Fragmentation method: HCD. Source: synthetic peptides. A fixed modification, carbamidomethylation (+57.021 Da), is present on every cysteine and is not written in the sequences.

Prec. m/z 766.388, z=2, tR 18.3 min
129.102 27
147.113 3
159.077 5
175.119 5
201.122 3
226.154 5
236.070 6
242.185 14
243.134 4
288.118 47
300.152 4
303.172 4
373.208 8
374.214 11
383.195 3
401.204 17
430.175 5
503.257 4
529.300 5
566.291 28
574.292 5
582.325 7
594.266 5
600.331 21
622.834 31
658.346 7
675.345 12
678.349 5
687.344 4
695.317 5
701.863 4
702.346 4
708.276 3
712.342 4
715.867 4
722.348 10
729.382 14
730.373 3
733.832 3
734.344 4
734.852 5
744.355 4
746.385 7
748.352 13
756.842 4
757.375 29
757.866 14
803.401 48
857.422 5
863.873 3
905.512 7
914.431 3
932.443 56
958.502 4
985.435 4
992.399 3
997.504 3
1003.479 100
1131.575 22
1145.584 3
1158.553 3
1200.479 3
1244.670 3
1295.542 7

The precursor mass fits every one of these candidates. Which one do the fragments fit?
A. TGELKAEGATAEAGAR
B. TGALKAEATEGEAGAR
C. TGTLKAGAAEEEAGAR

Best fit: A

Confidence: 99%
Ions assigned: 159.077 b(2), 175.119 y(1), 242.185 internal LK, 243.134 internal EL, 288.118 b(3), 303.172 y(3), 373.208 a(4), 374.214 y(4), 383.195 b(4)-H2O, 401.204 b(4), 503.257 y(5), 529.300 b(5), 566.291 y(12)++, 574.292 y(6), 582.325 b(6)-H2O, 600.331 b(6), 622.834 y(13)++, 675.345 y(7), 678.349 y(14)-H2O++, 687.344 y(14)++, 712.342 b(7)-NH3, 715.867 y(15)++, 729.382 b(7), 746.385 y(8), 757.375 precursor-H2O++, 757.866 precursor-NH3++, 803.401 y(9), 857.422 b(9), 914.431 y(10)-H2O, 932.443 y(10), 958.502 b(10), 1003.479 y(11), 1131.575 y(12), 1158.553 b(12), 1244.670 y(13)